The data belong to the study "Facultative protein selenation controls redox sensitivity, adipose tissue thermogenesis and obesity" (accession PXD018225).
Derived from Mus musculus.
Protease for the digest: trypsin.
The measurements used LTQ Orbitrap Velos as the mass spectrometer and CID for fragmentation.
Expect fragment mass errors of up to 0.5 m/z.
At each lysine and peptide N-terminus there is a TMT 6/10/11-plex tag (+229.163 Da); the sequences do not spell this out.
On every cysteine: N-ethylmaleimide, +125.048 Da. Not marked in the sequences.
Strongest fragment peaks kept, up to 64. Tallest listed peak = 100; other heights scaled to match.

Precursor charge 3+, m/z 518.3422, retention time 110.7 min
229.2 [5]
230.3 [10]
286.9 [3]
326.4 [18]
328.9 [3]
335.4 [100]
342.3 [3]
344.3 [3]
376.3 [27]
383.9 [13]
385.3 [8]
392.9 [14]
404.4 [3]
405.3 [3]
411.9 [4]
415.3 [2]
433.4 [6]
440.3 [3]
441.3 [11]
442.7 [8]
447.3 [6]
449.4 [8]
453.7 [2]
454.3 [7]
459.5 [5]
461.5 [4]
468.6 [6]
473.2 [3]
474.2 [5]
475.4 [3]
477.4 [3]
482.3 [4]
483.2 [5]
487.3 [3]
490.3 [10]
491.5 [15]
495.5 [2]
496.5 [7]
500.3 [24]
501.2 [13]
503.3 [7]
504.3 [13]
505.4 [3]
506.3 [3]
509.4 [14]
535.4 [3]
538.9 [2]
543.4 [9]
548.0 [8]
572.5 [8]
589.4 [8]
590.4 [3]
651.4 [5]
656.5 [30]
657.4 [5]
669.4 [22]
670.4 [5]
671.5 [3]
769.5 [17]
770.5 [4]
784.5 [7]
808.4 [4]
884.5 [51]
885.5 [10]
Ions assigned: {"y1": 376.3, "y3": 572.5, "y4": 669.4, "y4++": 335.4, "b4": 884.5, "b4++": 442.7, "b5++": 491.5, "b7++": 589.4, "a2": 656.5, "y4 M+1": 670.4, "b4 M+1": 885.5}
Possible sequences:
#1 KPEAPPVK (prob. 95%)
Modifications: only the fixed ones
Molecular formula: C64[13C]12H128N13[15N]3O17
Monoisotopic mass: 1551.9957 Da
Precursor mass error: +5.8 ppm
Explained intensity: 45%
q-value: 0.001
Source protein: Titin (Ttn, A2ASS6)
Stretches of unproven order: K1-A4, P6-V7